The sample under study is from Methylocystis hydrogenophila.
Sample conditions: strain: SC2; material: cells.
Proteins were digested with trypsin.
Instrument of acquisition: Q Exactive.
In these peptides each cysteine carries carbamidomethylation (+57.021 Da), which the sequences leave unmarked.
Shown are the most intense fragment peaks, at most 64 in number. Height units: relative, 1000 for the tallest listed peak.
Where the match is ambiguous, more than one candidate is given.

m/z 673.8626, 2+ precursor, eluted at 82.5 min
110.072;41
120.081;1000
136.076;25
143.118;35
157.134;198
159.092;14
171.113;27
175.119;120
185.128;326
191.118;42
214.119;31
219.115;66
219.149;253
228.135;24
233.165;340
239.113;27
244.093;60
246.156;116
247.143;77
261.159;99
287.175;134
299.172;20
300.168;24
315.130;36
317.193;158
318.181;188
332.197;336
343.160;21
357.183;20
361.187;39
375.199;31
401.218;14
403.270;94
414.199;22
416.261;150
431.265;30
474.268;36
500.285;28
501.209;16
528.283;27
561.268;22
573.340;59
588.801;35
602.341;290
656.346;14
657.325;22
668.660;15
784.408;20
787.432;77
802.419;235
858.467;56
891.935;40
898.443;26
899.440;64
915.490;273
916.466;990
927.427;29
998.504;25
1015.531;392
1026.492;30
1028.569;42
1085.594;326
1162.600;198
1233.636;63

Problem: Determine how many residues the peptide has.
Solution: Peptide length = 12 residues.

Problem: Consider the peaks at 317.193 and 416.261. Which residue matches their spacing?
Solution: Subtraction gives 99.068, which matches the residue mass of valine (V) (99.068).

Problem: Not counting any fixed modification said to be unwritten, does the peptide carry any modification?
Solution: No, none.

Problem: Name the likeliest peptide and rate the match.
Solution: LAFVNEAWVAAR (confident, 99%)

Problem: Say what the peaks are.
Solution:
y1: 175.12
y2: 246.16
y3: 317.19
y4: 416.26
y5: 602.34
y7: 802.42
y8: 916.47
y9: 1015.53
y10: 1162.60
y11: 1233.64
b2: 185.13
b3: 332.20
b4: 431.27
y3-NH3: 300.17
y7-H2O: 784.41
y8-NH3: 899.44
y9-NH3: 998.50
b5-NH3: 528.28
b6-H2O: 656.35
b6-NH3: 657.33
a2: 157.13
a4: 403.27
int. VA-CO: 143.12
int. VA: 171.11
int. AF-CO: 191.12
int. VN: 214.12
int. AF: 219.12
int. FV-CO: 219.15
int. NE: 244.09
int. FV: 247.14
int. NEA: 315.13
int. VNE: 343.16
int. FVN: 361.19
int. VNEA: 414.20
int. NEAW: 501.21
F immonium: 120.08
W immonium: 159.09
Apparently also in the isolation window: FIGLGADVVVEAR, 2+, precursor 673.38. Ions: b2 261.16, b3 318.18, y3 375.20, y4 474.27, y5 573.34, y7 787.43, y8 858.47, y9 915.49, y10 1028.57, y11 1085.59